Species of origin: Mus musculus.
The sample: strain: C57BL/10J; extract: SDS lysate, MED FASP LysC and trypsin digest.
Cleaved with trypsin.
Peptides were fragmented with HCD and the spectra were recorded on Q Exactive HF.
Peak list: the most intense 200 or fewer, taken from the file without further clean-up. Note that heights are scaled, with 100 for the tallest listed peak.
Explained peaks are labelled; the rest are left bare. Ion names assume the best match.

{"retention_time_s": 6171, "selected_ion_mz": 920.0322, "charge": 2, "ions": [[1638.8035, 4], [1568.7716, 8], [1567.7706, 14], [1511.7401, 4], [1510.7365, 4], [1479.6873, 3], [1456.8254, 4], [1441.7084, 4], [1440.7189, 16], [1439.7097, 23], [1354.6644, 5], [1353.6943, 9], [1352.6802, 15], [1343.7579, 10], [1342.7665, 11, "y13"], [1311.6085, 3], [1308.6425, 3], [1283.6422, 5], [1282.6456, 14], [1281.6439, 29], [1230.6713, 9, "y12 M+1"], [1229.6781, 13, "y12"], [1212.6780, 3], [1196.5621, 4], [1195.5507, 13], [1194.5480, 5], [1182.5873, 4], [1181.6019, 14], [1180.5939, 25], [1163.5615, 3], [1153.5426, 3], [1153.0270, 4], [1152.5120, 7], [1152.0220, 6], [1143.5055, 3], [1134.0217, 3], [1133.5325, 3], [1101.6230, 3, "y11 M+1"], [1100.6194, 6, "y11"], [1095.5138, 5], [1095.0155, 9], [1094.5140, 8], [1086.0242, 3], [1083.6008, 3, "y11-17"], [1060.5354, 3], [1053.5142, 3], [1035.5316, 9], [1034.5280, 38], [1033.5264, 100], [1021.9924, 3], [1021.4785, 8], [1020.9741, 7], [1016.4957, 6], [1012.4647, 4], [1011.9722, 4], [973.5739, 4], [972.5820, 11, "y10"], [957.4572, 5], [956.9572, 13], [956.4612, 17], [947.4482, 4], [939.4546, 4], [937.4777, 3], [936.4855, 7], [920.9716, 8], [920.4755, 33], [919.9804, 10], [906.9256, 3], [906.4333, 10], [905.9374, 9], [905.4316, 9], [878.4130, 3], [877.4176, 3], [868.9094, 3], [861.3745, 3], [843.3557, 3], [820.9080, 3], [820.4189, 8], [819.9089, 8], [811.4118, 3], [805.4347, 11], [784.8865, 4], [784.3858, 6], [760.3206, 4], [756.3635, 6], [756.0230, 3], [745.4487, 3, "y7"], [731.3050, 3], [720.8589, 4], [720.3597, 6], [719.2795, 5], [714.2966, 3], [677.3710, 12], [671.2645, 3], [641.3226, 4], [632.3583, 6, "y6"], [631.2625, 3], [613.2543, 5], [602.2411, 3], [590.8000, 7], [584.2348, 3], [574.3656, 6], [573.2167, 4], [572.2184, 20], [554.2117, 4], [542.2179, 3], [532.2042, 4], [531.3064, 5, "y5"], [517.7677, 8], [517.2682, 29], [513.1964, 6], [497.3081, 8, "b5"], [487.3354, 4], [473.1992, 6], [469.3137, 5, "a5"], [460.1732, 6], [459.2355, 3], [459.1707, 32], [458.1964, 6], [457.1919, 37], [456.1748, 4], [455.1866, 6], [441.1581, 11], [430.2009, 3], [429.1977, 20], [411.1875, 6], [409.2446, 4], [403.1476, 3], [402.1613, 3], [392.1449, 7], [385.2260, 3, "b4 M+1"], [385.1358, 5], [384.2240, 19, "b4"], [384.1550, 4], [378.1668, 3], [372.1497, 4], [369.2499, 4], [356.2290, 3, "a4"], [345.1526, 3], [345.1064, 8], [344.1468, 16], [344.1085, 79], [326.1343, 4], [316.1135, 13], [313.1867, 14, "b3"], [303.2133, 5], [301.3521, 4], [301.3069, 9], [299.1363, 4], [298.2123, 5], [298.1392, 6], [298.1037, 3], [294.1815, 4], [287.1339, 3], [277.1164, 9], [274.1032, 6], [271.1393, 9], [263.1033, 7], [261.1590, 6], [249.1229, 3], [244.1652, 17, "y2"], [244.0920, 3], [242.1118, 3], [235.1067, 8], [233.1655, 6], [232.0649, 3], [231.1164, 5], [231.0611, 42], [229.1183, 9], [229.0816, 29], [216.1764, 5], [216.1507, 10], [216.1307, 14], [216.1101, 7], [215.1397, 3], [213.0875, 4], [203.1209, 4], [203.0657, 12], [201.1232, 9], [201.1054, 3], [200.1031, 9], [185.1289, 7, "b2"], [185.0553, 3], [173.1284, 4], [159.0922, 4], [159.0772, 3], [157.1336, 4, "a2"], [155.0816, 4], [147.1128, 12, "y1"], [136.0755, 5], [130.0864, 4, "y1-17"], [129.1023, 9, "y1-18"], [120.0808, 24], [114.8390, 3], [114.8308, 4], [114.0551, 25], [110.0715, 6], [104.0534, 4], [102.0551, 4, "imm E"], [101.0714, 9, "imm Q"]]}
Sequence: LAQALLEQGGLLTSSLPK [0.90]
Modified residues: none; Chemical formula: C82H143N21O26; Calculated monoisotopic mass: 1838.0513 Da; Mass error: -0.8 ppm; Intensity explained: 11%; Backbone bonds with an ion: 12 of 17; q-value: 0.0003; Source protein: Ankyrin repeat and LEM domain-containing protein 2 (Ankle2, Q6P1H6); Organism: Mus musculus; Neutral mass: 1838.050 Da; Order not fixed by the main ion series: L1-A2, G9-L11, S14-L16